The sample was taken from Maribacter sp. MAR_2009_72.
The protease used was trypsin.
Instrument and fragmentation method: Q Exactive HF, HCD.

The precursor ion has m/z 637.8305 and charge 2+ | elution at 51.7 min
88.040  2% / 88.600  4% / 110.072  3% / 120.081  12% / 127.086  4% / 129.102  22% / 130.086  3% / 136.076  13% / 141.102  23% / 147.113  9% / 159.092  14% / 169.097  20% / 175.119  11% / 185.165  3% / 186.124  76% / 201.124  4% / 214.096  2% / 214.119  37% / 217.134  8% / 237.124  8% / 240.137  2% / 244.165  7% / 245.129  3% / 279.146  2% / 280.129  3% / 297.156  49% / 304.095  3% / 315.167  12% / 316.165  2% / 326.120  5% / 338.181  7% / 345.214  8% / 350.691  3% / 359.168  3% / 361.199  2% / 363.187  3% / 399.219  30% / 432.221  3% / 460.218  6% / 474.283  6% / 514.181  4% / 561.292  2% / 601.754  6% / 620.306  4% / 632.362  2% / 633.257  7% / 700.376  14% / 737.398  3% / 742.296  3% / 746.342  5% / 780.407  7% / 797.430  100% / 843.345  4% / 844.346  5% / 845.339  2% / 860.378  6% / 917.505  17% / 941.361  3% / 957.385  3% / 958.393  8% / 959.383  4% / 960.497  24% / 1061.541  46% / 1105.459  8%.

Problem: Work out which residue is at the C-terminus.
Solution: Arginine (R).

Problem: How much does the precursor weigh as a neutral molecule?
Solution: 1273.646 Da; that is (m/z − 1.00728) times 2.

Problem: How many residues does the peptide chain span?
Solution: A total of 10 residues.

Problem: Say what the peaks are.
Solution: y1 (175.119), y2 (361.199), y3 (474.283), y5 (700.376), y5^2 (350.691), y6 (797.430), y6^2 (399.219), y7 (960.497), y8 (1061.541), b2 (214.119), b3 (315.167), y6-NH3 (780.407), b3-H2O (297.156), b4-H2O (460.218), a2 (186.124), VT internal (201.124), immonium Y (136.076), immonium W (159.092)

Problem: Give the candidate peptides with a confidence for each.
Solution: {"NVTYPPEIWR": "99%"}

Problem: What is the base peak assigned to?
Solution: m/z 797.430 is y6: the last 6 residues (PPEIWR), charge 1+.

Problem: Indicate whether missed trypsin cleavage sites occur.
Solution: It has none.

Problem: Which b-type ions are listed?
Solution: b2 and b3.

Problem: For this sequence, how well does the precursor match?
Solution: The error is +0.7 ppm, given a calculated m/z of 637.8300.